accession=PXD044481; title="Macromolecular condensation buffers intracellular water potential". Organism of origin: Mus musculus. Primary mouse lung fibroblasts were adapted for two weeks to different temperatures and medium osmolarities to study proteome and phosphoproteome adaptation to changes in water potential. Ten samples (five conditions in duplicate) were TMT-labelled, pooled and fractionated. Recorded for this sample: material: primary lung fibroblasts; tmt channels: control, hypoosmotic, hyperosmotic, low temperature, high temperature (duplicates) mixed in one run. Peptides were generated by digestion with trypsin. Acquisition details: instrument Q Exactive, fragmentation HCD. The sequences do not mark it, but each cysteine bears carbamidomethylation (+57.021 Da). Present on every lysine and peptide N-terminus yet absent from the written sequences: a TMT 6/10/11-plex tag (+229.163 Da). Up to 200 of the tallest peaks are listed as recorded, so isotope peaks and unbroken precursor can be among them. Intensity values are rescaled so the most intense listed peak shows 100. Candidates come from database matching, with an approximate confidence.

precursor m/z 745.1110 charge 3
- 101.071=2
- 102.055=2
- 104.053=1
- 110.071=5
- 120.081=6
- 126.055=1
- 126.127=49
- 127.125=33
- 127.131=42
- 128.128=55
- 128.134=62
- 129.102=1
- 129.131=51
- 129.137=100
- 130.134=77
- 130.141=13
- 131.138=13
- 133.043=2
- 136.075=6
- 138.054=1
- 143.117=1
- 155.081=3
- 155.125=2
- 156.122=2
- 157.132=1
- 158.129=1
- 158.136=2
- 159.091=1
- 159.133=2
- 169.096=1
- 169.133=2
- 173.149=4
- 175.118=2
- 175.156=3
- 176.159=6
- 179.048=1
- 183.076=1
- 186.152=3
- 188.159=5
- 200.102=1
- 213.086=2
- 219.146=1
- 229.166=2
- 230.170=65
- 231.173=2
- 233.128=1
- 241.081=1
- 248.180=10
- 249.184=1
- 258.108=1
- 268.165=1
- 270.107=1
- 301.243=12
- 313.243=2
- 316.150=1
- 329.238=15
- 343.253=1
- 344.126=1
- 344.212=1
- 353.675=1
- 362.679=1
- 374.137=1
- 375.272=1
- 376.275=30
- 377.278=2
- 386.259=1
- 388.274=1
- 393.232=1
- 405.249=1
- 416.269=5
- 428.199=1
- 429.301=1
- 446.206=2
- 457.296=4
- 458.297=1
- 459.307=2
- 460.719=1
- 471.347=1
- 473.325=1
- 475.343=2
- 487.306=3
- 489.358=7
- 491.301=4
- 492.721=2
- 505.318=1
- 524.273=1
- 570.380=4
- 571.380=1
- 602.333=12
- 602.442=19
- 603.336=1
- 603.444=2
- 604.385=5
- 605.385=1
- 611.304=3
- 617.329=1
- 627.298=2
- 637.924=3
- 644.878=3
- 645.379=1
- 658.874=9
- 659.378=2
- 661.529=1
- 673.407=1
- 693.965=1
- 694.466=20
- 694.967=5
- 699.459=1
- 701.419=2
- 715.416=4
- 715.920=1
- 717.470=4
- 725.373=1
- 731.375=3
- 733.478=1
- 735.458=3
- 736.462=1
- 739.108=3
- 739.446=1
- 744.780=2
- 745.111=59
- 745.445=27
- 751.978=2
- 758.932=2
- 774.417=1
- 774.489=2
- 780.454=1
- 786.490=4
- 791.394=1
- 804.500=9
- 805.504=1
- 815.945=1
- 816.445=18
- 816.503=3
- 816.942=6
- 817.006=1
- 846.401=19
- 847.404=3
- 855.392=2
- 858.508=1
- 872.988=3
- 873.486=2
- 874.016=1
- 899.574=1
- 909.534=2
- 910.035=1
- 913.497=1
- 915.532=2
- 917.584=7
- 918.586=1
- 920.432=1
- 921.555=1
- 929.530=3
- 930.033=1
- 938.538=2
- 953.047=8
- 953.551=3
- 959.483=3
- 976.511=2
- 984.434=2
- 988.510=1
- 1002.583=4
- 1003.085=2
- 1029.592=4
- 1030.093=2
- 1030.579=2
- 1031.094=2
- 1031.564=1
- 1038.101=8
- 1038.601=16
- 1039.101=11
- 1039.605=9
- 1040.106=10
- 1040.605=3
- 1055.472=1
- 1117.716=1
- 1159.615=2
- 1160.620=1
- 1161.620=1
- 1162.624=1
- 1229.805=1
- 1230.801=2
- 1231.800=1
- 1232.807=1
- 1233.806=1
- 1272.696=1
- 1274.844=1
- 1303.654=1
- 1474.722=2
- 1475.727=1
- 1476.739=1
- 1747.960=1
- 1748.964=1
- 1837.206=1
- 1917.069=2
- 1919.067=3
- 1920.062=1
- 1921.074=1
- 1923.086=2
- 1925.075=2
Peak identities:
376.28  y1
489.36  y2
602.44  y3
717.47  y4
804.50  y5
917.58  y6
1274.84  y7
637.92  y7++
694.47  y8++
751.98  y9++
816.50  y10++
874.02  y11++
909.53  y12++
953.05  y13++
329.24  b1
416.27  b2
487.31  b3
602.33  b4
731.38  b5
846.40  b6
959.48  b7
658.87  b8++
715.42  b9++
758.93  b10++
816.45  b11++
872.99  b12++
929.53  b13++
471.35  y2-H2O
699.46  y4-H2O
786.49  y5-H2O
899.57  y6-H2O
301.24  a1
388.27  a2
459.31  a3
739.11  p-H2O+++
745.11  p+++
316.15  LSD internal
673.41  KLSD internal
102.06  imm. E
230.17  intact tag
126.13  reporter
127.13  reporter
127.13  reporter
128.13  reporter
128.13  reporter
129.13  reporter
129.14  reporter
130.13  reporter
130.14  reporter
131.14  reporter
231.17  intact tag iso1
377.28  y1 iso1
603.34  b4 iso1
603.44  y3 iso1
659.38  b8++ iso1
694.97  y8++ iso1
715.92  b9++ iso1
739.45  p-H2O+++ iso1
745.45  p+++ iso1
805.50  y5 iso1
816.94  b11++ iso1
817.01  y10++ iso1
847.40  b6 iso1
873.49  b12++ iso1
910.04  y12++ iso1
918.59  y6 iso1
930.03  b13++ iso1
953.55  y13++ iso1
Plausible peptides:
1. VSADEDLKLSDLLK (firm)
Error: -3.3 ppm; Intensity explained: 77%